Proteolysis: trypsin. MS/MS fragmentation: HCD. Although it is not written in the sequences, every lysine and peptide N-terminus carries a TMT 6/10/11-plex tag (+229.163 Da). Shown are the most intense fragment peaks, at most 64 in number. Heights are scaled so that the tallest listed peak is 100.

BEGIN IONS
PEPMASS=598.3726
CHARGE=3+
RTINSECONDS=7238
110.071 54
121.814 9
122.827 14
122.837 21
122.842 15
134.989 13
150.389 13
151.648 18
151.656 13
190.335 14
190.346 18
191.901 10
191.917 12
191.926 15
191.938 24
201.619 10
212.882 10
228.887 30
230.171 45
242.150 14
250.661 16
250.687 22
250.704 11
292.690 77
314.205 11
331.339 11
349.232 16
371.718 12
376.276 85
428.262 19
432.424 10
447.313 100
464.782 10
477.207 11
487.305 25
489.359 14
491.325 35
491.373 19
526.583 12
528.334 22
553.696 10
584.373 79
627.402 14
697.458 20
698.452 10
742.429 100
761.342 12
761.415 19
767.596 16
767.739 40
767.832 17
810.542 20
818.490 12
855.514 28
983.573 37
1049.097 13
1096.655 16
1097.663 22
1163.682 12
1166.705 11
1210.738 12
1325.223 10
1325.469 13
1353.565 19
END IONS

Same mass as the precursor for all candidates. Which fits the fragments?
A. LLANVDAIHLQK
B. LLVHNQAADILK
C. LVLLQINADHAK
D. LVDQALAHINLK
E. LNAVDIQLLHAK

The answer is E. Ion types: b and y; matched: 2 for A, 2 for B, 4 for C, 2 for D and 14 for E.

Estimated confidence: 99%
Ions assigned:
Imm-H: 110.071
intact tag: 230.171
int. IQ: 242.150
y3^2: 292.690
y4^2: 349.232
y1: 376.276
y2: 447.313
b3: 528.334
y3: 584.373
b4: 627.402
y4: 697.458
b5: 742.429
y5: 810.542
b6: 855.514
b7: 983.573
b8: 1096.655
b8 M+1: 1097.663
y8: 1166.705